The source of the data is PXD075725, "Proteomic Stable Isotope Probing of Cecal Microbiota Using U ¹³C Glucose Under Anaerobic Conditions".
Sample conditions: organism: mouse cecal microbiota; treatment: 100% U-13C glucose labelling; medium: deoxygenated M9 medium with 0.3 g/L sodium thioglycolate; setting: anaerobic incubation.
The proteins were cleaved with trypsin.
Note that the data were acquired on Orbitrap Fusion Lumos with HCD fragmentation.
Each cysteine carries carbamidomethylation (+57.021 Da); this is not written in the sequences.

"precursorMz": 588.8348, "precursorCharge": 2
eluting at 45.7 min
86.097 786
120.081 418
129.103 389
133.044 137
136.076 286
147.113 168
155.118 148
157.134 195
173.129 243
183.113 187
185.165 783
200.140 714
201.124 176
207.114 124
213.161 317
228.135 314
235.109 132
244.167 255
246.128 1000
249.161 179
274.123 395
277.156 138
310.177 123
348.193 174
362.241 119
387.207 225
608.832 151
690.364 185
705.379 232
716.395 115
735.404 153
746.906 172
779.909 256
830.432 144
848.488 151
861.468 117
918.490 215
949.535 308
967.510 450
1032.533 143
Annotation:
86.097: Imm-L/I
200.140: a2
129.103: y1-H2O
228.135: b2
949.535: y8
136.076: Imm-Y
244.167: y2
147.113: y1
735.404: y6
848.488: y7
Match: NLTLQYSLPK
Conf.: confident
Modifications: none; Molecular formula: C54H89N13O16; Theoretical neutral mass: 1175.6550 Da; Precursor error: +0.0 ppm; Intensity explained: 32%; Bond coverage: 5 of 9; Observed mass: 1175.655 Da; Order taken from the database: N1-L2, Q5-L8